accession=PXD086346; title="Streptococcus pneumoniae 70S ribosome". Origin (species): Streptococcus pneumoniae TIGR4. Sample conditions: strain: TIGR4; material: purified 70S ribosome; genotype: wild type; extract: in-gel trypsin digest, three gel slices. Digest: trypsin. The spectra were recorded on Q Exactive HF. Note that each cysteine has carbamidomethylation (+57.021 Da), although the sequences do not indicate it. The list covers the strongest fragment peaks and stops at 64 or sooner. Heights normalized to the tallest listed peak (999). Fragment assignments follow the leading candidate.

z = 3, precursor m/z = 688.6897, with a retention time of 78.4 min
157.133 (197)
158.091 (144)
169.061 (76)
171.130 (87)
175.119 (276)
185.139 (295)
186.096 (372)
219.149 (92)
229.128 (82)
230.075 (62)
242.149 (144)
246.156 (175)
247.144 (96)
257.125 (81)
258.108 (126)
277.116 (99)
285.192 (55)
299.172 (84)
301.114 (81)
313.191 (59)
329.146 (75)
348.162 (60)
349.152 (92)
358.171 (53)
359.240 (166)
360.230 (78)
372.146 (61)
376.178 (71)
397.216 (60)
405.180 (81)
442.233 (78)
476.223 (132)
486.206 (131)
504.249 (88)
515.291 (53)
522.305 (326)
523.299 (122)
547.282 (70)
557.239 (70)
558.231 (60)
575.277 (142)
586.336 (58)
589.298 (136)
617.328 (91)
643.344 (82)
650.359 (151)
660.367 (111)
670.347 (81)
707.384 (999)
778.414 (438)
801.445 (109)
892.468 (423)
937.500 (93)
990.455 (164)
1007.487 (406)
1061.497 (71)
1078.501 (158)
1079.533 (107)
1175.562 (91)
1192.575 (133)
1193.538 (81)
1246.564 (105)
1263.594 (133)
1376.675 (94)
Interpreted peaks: 175.119 (y1), 246.156 (y2), 359.240 (y3), 522.305 (y4), 650.359 (y5), 707.384 (y6), 778.414 (y7), 892.468 (y8), 1007.487 (y9), 504.249 (y9++), 1192.575 (y11), 1263.594 (y12), 1376.675 (y13), 242.149 (b3), 313.191 (b4), 442.233 (b5), 589.298 (b6), 801.445 (b8), 158.091 (y1-NH3), 229.128 (y2-NH3), 990.455 (y9-NH3), 1061.497 (y10-NH3), 1175.562 (y11-NH3), 1246.564 (y12-NH3), 670.347 (b7-H2O), 157.133 (a2), 285.192 (a4), 219.149 (internal-FV-CO), 230.075 (internal-DN), 247.144 (internal-FV), 257.125 (internal-ANA), 258.108 (internal-GAE), 277.116 (internal-EF), 299.172 (internal-IAN), 301.114 (internal-NAD), 329.146 (internal-AGAE), 349.152 (internal-GQY), 360.230 (internal-FVI)
Putative peptide: LAGAEFVIANADNAGQYLAR - 99%
Theoretical neutral mass: 2063.0436 Da; Precursor error: +1.8 ppm; Intensity explained: 69%; Protein's organism: Streptococcus pneumoniae; Observed mass: 2063.047 Da; Order not shown by the fragments: L1-G3, N10-A11